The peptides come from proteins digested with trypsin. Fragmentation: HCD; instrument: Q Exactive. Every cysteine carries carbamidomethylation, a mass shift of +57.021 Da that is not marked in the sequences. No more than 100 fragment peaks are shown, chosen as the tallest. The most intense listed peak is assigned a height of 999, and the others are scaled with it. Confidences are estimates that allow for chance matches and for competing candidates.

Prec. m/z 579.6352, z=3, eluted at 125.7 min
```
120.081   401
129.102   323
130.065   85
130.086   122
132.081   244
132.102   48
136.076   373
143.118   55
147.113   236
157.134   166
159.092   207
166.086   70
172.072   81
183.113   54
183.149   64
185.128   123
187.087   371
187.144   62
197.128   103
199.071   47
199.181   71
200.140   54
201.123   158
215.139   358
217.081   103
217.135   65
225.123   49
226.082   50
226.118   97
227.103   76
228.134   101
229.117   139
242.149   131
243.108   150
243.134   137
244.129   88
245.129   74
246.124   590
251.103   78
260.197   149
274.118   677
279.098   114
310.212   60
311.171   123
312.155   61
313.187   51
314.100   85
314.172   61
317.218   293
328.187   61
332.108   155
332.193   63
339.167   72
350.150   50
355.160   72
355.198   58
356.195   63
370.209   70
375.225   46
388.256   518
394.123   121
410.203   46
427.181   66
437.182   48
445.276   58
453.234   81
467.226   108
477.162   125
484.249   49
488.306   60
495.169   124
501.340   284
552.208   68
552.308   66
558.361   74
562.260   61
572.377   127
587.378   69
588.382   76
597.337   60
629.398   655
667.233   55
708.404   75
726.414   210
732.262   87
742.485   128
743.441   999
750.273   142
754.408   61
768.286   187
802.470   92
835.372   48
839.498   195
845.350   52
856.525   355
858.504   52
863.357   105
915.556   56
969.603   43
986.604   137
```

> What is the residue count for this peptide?
Length: 16 residues.

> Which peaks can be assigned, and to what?
- 147.113: y1
- 260.197: y2
- 317.218: y3
- 388.256: y4
- 501.340: y5
- 572.377: y6
- 629.398: y7
- 743.441: y8
- 856.525: y9
- 969.603: y10
- 274.118: b2
- 437.182: b3
- 552.208: b4
- 667.233: b5
- 768.286: b6
- 129.102: y1-H2O
- 130.086: y1-NH3
- 726.414: y8-NH3
- 839.498: y9-NH3
- 750.273: b6-H2O
- 863.357: b7-H2O
- 246.124: a2
- 157.134: int AI-CO
- 172.072: int NG
- 185.128: int AI
- 187.144: int TL-CO
- 197.128: int TL-H2O
- 199.071: int DT-H2O
- 200.140: int LN-CO
- 215.139: int TL
- 217.081: int DT
- 228.134: int LN
- 242.149: int GAI
- 243.108: int NGA
- 251.103: int YD-CO
- 279.098: int YD
- 313.187: int GAIA
- 314.100: int DDT-H2O
- 332.108: int DDT
- 350.150: int WY
- 356.195: int LNGA
- 394.123: int YDD
- 495.169: int YDDT
- 136.076: immonium Y
- 159.092: immonium W

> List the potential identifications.
1. SWYDDTLLNGAIAGIK (confidence 0.99)